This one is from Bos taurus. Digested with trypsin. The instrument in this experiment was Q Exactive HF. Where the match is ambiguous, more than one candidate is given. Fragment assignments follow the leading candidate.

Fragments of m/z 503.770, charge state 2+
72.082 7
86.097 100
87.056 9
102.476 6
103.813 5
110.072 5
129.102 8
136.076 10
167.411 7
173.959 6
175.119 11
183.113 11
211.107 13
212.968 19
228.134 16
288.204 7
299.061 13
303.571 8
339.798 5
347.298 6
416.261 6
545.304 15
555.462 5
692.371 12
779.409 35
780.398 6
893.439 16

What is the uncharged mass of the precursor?
1005.525 Da [(m/z − 1.00728) × 2].

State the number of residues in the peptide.
It has 8 residues.

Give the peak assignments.
86.097 is Imm-L/I, 779.409 is y6, 893.439 is y7, 228.134 is b2, 545.304 is y4, 211.107 is b2-17, 692.371 is y5, 175.119 is y1, 87.056 is Imm-N, 288.204 is y2, 416.261 is y3

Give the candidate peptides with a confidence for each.
INSFEQIR (prob. 99%)

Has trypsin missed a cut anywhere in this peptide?
Zero missed sites.